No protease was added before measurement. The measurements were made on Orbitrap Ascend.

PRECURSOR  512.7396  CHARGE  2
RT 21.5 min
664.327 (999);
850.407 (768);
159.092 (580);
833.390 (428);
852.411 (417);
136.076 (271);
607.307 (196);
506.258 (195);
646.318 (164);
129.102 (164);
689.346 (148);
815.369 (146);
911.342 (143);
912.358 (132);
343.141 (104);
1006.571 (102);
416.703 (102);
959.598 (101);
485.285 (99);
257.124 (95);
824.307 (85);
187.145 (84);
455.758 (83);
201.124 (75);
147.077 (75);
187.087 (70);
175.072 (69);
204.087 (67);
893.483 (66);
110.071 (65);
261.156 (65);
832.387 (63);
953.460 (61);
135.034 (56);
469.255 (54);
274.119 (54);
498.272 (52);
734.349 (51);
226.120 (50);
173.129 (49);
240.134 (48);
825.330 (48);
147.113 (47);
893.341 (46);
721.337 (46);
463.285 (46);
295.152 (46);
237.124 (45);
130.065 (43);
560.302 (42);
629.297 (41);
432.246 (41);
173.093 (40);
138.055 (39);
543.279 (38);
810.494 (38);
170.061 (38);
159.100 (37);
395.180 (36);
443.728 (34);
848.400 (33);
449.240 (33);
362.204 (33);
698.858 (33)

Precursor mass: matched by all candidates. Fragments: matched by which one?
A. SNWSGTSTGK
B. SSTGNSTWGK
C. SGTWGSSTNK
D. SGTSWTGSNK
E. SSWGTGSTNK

Final answer: E, SSWGTGSTNK. Compare the matched b and y ions: 1 for A, 3 for B, 4 for C, 3 for D and 9 for E.

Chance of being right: 99%
Assignments:
- y7, 664.327
- y8, 850.407
- W immonium, 159.092
- y6, 607.307
- y5, 506.258
- y7-H2O, 646.318
- y1-H2O, 129.102
- b3-H2O, 343.141
- y8-H2O 2+, 416.703
- a2, 147.077
- b2, 175.072
- y2, 261.156
- internal-SW, 274.119
- y1, 147.113
- y6-H2O 2+, 295.152
- y4, 449.240
- y3, 362.204
Probably co-isolated: ATYEQGVEK [z=2] - b2 173.093, y4 432.246, y5 560.302, y6 689.346, y7 852.411, y8 953.460